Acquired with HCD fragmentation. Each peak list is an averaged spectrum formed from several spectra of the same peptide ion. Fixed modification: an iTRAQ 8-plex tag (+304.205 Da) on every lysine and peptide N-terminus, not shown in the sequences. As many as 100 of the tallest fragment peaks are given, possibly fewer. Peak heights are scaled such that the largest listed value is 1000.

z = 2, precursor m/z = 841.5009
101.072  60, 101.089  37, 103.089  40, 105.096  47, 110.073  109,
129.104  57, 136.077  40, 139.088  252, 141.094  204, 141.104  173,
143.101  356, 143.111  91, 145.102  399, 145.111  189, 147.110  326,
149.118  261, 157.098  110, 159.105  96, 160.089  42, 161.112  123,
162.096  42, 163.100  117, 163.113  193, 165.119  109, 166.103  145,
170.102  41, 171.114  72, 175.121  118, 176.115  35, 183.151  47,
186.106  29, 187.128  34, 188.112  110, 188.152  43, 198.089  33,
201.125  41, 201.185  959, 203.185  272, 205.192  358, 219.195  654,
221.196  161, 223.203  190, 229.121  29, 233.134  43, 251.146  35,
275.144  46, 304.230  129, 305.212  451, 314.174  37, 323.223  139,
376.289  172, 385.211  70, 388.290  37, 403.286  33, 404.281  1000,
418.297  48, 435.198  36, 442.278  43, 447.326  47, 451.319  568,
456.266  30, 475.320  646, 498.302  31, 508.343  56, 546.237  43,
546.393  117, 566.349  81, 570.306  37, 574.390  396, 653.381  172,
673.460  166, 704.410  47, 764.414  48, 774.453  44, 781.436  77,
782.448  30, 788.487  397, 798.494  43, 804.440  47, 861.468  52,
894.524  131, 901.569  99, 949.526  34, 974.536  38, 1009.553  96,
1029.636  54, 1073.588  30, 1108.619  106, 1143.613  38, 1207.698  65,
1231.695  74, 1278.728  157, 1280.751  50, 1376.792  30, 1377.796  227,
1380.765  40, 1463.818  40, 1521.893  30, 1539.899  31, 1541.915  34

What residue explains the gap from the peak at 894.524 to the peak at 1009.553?
The spacing comes out at 115.029. That corresponds to aspartate (D), residue mass 115.027.

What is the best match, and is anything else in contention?
VAVVDIQSDK
Estimated confidence: 99%

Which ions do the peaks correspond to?
101.07: immonium Q, 305.21: whole tag, 314.17: int VVD, 376.29: a1+, 385.21: int AVVD, 404.28: b1+, 447.33: a2+, 451.32: y1+, 475.32: b2+, 546.39: a3+, 566.35: y2+, 574.39: b3+, 653.38: y3+, 673.46: b4+, 764.41: y4-NH3+, 781.44: y4+, 782.45: y4+ iso1, 788.49: b5+, 894.52: y5+, 901.57: b6+, 1009.55: y6+, 1029.64: b7+, 1108.62: y7+, 1207.70: y8+, 1231.70: b9+, 1278.73: y9+

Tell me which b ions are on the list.
b1, b2, b3, b4, b5, b6, b7 and b9.

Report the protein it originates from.
Sorbitol-6-phosphate 2-dehydrogenase (srlD, P05707), residues 29 to 38.